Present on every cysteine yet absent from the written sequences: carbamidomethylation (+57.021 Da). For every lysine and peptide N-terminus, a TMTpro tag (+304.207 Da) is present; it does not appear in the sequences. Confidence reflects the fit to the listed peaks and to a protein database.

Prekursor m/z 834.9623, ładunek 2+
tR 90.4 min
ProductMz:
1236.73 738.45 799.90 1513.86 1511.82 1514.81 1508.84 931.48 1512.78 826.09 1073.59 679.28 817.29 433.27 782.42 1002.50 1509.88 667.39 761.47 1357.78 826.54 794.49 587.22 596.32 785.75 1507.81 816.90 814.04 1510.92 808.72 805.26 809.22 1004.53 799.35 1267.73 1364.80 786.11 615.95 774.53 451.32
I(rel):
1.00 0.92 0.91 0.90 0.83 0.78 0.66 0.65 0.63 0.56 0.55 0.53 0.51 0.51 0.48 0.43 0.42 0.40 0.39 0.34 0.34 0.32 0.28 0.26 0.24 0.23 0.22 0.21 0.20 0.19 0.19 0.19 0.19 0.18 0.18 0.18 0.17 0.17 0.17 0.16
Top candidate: QYAAPWFVLNR
Confidence in the match: secure, 99%
Chemical formula: C74[13C]7H118N18[15N]2O18
Explained intensity: 34%
Bond coverage: 5 of 10
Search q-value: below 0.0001
From protein: Putative sugar transporter sugar binding protein (KY5_5359, A0A291QFS3)
Organism: Streptomyces formicae
Measured neutral mass: 1667.910 Da
Labelled peaks: 931.48 is y7+; 1002.50 is y8+; 1073.59 is y9+; 1236.73 is y10+; 433.27 is b1+; 596.32 is b2+; 667.39 is b3+; 738.45 is b4+; 1267.73 is b8+; 1004.53 is b6-NH3+; 826.09 is precursor-H2O++

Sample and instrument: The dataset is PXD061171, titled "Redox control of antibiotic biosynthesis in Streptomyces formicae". Source species: Streptomyces formicae. Sample details: material: whole-cell biomass; medium: SFM agar; time: 5 days growth. The digesting enzyme was trypsin. Fragmentation by CID; spectra measured on Orbitrap Eclipse. Fragment masses are of low resolution, good to about 0.5 m/z.